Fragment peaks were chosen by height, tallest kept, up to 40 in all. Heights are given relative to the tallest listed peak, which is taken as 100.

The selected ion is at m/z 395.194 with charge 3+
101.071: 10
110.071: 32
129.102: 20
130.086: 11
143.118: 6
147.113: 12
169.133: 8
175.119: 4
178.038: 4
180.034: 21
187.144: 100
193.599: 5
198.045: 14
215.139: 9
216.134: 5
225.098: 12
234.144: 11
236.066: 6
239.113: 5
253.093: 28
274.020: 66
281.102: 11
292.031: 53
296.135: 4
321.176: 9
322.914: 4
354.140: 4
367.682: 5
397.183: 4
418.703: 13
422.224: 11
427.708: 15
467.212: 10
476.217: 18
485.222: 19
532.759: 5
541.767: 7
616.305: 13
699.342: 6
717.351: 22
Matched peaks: 147.113 y1 +K, 234.144 y2 +S, 321.176 y3 +S, 422.224 y4 +T, 616.305 y6 +GH, 717.351 y7 +T, 427.708 y8^2 +H, 485.222 y9^2 +D, 541.767 y10^2 +L, 215.139 b2 +TL, 129.102 y1-H2O, 130.086 y1-NH3, 216.134 y2-H2O, 699.342 y7-H2O, 418.703 y8-H2O^2, 476.217 y9-H2O^2, 532.759 y10-H2O^2, 187.144 a2, 225.098 internal DH-CO, 239.113 internal HT, 253.093 internal DH, 296.135 internal HTG, 354.140 internal DHT, 397.183 internal TGHT, 110.071 immonium H
Proposed sequence: TLDHTGHTSSK
Conf.: near certain, 99%
Mods: none | Calculated monoisotopic mass: 1182.5629 Da | Bond coverage: 9 of 10 | Source protein: Peptidase inhibitor 16 (PI16, Q6UXB8) | Taxon: Homo sapiens | Observed mass: 1182.560 Da | Order not shown by the fragments: G6-H7

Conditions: Sample species: Homo sapiens. Experimental condition: extract: depleted plasma, basic reversed-phase peptide fraction; fraction: 1. The fragmentation method was HCD.